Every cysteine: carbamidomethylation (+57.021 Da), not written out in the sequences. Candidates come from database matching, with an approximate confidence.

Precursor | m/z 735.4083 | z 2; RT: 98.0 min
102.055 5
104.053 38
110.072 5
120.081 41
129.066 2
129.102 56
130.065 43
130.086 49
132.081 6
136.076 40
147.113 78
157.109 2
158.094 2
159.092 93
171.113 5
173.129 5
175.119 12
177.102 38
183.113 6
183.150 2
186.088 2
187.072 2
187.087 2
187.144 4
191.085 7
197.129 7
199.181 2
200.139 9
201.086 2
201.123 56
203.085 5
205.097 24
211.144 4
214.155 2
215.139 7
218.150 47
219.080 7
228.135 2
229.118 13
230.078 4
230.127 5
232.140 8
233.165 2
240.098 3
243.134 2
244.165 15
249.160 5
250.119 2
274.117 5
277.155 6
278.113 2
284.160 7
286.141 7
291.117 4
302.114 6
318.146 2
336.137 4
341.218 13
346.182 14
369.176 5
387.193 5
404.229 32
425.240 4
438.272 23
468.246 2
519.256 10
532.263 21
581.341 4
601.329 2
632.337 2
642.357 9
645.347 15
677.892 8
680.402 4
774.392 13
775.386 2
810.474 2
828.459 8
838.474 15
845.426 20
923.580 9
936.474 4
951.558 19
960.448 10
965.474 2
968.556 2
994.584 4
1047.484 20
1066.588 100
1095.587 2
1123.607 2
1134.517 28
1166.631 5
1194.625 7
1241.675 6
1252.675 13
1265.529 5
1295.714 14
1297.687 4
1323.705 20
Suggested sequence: DLGTVRPVIDWAK
Assignment confidence: 99%
Mods: none | Theoretical neutral mass: 1468.8038 Da | Precursor error: -1.2 ppm | Measured neutral mass: 1468.802 Da
Explained peaks: 1066.588 (b10+), 159.092 (imm. W), 147.113 (y1+), 129.102 (y1-H2O+), 201.123 (a2+), 130.086 (y1-NH3+), 218.150 (y2+), 404.229 (y3+), 1323.705 (b12+), 951.558 (b9+), 838.474 (b8+), 1295.714 (a12+), 1252.675 (b11+), 229.118 (b2+), 519.256 (y4+), 642.357 (b6+), 200.139 (y2-H2O+), 828.459 (y7+), 677.892 (y12++), 286.141 (b3+), 197.129 (int(PV)), 302.114 (int(DW)), 274.117 (int(DW-CO)), 171.113 (int(LG)), 387.193 (b4+), 369.176 (b4-H2O+), 425.240 (int(PVID)), 632.337 (y5+), 468.246 (b5-H2O+)

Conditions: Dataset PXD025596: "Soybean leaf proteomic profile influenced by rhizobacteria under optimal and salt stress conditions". Biological source: Glycine max. Proteins were digested with trypsin. Spectra were acquired on Q Exactive HF.